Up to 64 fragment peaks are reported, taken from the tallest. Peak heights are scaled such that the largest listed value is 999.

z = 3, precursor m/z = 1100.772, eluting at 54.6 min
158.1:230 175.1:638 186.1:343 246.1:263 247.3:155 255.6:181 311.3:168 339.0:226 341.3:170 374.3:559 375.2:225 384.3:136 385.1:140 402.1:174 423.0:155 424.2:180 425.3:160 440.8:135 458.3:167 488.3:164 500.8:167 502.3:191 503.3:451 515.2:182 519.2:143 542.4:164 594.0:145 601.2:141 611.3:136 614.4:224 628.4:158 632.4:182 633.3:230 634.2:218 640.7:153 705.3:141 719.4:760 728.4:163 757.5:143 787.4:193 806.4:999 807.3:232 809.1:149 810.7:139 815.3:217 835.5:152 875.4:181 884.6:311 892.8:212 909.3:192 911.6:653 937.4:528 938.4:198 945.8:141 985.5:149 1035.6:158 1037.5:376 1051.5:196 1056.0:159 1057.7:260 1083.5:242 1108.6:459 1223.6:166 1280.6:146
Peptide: NASNDGSEGGMLNGAGTGMDANGNGNMSSEEQAR (90%)
Theoretical neutral mass: 3299.3110 Da; Intensity explained: 46%; Bond coverage: 13 of 33; Measured neutral mass: 3299.294 Da; Residues whose order the peaks leave open: N1-A2, S3-D5, G6-T17, G18-N24
Annotation:
175.1 → y1 +R
246.1 → y2 +A
374.3 → y3 +Q
503.3 → y4 +E
632.4 → y5 +E
719.4 → y6 +S
806.4 → y7 +S
937.4 → y8 +M
1051.5 → y9 +N
1108.6 → y10 +G
884.6 → y17 2+
186.1 → b2 +NA
502.3 → b5 +SND
614.4 → y5-H2O
875.4 → y17-H2O 2+
815.3 → b9-NH3
158.1 → a2 or y1-NH3
807.3 → y7 isotope
938.4 → y8 isotope

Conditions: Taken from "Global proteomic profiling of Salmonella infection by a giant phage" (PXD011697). Experimental condition: organism: Salmonella enterica serovar Typhimurium; material: cells; medium: M9CA medium with glucose. The proteins had been digested by trypsin. Spectrometer: Orbitrap Fusion Lumos. Fragment tolerance: 0.5 m/z.